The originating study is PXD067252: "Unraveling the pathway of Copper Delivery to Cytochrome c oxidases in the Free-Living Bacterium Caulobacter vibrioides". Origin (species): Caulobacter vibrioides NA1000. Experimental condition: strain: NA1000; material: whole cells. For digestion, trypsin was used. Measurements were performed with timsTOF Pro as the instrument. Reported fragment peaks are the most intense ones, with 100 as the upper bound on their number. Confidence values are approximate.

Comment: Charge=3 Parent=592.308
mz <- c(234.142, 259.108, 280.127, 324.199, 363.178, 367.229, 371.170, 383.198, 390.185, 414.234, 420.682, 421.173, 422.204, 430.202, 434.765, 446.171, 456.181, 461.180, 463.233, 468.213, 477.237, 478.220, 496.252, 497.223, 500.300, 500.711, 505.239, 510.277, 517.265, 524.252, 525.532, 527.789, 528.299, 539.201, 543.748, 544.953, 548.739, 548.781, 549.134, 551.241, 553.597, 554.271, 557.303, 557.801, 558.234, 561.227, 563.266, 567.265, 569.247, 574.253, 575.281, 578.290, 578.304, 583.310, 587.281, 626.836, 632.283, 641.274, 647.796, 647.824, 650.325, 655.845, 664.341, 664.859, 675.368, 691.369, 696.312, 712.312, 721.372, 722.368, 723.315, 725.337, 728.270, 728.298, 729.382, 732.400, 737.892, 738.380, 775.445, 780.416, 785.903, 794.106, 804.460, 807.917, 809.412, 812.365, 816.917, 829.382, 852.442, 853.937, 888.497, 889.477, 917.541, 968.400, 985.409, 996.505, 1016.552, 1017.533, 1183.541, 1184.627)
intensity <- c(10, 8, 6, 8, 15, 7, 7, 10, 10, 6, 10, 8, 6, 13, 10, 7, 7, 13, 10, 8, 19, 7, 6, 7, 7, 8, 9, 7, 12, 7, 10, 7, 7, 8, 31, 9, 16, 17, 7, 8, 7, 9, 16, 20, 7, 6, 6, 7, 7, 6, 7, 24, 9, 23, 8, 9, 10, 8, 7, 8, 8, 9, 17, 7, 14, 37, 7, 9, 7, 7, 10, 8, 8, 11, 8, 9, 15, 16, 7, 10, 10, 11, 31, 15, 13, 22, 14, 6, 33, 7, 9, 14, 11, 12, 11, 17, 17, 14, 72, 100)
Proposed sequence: AAGTFGTDHLLLTASGSR
Certainty: 99%
Could also be: none close
Elemental formula: C76H123N23O26
Calculated mass: 1773.9010 Da
Backbone bonds with an ion: 10 of 17
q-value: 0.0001
From protein: Iron-regulated outer membrane virulence protein (CCNA_01196, A0A0H3C8V7)
Protein positions: 162-179
Taxon: Caulobacter vibrioides
Neutral mass: 1773.902 Da
Residues whose order the peaks leave open: G3-T4, T7-H9, A14-R18
Assignments: 477.237 (y5+), 578.290 (y6+), 691.369 (y7+), 804.460 (y8+), 917.541 (y9+), 664.341 (y13++), 737.892 (y14++), 816.917 (y16++), 544.953 (y16+++), 852.442 (y17++), 505.239 (b6+), 626.836 (y12-H2O++), 655.845 (y13-NH3++), 729.382 (y14-NH3++), 807.917 (y16-H2O++), 430.202 (b5-H2O+), 420.682 (b9-H2O++), 421.173 (internal-FGTD)